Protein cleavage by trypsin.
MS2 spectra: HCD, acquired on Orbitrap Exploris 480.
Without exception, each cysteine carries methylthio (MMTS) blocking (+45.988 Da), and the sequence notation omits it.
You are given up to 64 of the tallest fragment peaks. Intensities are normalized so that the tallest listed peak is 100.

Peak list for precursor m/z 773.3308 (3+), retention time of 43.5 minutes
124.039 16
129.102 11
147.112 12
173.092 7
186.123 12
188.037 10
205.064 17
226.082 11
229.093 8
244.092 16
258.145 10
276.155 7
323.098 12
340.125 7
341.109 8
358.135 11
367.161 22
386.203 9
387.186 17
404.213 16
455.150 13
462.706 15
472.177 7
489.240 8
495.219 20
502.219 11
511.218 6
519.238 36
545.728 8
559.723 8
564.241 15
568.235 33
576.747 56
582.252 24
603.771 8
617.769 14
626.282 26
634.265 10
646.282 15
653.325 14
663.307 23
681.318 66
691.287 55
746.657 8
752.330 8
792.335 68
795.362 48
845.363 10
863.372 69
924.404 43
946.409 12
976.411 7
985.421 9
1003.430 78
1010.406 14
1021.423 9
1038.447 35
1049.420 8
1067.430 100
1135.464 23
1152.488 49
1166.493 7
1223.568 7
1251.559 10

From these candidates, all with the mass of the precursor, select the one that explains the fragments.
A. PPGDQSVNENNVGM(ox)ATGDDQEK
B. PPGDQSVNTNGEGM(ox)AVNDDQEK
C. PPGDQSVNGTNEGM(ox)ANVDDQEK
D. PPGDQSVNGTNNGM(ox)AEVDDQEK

The answer is PPGDQSVNENNVGM(ox)ATGDDQEK, option A. b and y ions that find a matching peak: 21 for A, 11 for B, 11 for C and 11 for D.

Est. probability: 99%
Annotation:
y10: 1067.430
y10-CH4SO: 1003.430
y8: 863.372
y7: 792.335
b7: 681.318
y6: 691.287
b11: 1152.488
b8: 795.362
b9: 924.404
y4: 519.238
b10: 1038.447
b6: 582.252
b7-H2O: 663.307
b11-NH3: 1135.464
b4: 367.161
b5: 495.219
internal GM(ox): 205.064
y3-NH3: 387.186
y3: 404.213
internal DQ: 244.092
b6-H2O: 564.241
y9: 1010.406
a7: 653.325
y9-CH4SO: 946.409
y1: 147.112
internal NEN: 358.135
y1-H2O: 129.102
b12: 1251.559
y2-H2O: 258.145
y8-H2O: 845.363
y5: 634.265
b10-NH3: 1021.423
y3-H2O: 386.203
y10-H2O: 1049.420
internal NN: 229.093
y2: 276.155
internal AT: 173.092
a12: 1223.568
internal NEN-H2O: 340.125
y18 2+: 976.411
y11: 1166.493
internal NENN: 472.177